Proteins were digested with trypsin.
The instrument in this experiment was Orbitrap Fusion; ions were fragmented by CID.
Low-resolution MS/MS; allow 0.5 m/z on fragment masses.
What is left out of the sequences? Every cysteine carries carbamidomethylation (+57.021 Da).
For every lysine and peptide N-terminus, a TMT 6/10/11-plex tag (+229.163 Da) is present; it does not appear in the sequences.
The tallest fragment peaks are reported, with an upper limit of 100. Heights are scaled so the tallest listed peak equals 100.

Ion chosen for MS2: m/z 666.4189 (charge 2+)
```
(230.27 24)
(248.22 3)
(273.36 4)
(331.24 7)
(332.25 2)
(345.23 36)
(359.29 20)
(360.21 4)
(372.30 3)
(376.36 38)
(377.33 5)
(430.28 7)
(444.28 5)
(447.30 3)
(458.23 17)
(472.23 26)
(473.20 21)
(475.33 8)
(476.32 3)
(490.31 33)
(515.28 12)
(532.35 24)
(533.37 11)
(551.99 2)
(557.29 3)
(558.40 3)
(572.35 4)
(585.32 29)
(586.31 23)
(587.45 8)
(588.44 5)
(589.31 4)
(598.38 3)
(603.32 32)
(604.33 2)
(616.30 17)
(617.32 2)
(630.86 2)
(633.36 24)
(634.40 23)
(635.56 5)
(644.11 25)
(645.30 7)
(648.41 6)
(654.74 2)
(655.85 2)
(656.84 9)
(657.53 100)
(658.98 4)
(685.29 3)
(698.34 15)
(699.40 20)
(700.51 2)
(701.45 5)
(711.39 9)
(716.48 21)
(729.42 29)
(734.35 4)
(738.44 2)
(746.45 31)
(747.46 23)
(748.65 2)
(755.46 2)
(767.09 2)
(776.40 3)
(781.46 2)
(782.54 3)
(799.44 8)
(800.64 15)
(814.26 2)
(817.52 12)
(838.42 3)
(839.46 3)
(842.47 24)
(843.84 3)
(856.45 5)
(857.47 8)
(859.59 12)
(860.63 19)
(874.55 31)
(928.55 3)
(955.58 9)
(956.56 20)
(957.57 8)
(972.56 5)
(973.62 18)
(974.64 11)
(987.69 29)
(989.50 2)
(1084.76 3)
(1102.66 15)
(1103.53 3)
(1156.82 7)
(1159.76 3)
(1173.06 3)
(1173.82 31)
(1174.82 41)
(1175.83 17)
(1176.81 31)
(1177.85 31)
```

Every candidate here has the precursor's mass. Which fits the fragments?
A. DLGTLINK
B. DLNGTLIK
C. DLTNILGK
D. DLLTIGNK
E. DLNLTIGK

Answer: A, DLGTLINK. Matches (b and y ions) = 14 for A, 8 for B, 7 for C, 8 for D and 8 for E.

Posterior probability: 0.99
Fragment annotation: 657.53: parent-H2O++ | 376.36: y1 | 345.23: b1 | 490.31: y2 | 603.32: y3 | 874.55: y6 | 585.32: y3-H2O | 729.42: b5 | 987.69: y7 | 472.23: y2-H2O | 842.47: b6 | 716.48: y4 | 956.56: b7 | 616.30: b4 | 458.23: b2 | 515.28: b3 | 817.52: y5 | 711.39: b5-H2O | 857.47: y6-NH3 | 957.57: b7 13C | 430.28: a2 | 856.45: y6-H2O | 701.45: a5 | 377.33: y1 13C | 598.38: b4-H2O | 928.55: a7 | 604.33: y3 13C | 617.32: b4 13C